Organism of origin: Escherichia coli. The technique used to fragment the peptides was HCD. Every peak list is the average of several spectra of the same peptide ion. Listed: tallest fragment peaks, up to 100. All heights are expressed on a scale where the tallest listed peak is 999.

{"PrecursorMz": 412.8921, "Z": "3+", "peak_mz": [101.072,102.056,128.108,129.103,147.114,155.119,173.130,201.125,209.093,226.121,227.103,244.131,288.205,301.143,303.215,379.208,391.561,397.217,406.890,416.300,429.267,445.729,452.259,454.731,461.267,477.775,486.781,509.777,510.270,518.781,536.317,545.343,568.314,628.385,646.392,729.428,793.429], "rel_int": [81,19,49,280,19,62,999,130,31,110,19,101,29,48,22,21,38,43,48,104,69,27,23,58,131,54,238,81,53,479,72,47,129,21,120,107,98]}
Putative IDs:
  TVDKM[+15.9949]TELRK, very high
Modified residues: oxidation on M5; Chemical formula: C51H93N15O18S; Calculated mass: 1235.6544 Da; Backbone bonds with an ion: 9 of 9; Protein match: Large ribosomal subunit protein uL10 (rplJ, P0A7J3); Residues the ladder does not order: none
Assigned peaks:
173.130 a2
518.781 y8^2+
129.103 y1-H2O
486.781 y8-CH4SO^2+
461.267 y7^2+
201.125 b2
568.314 y9^2+
646.392 y5
729.428 y6-CH4SO
416.300 y3
244.131 int DK
793.429 y6
509.777 y8-H2O^2+
536.317 y9-CH4SO^2+
429.267 y7-CH4SO^2+
510.270 y8-NH3^2+
406.890 precursor-H2O^3+
545.343 y4
397.217 y6^2+
391.561 precursor-CH4SO^3+
452.259 y7-H2O^2+
303.215 y2
628.385 y5-H2O
379.208 y9^3+
102.056 immonium E
147.114 y1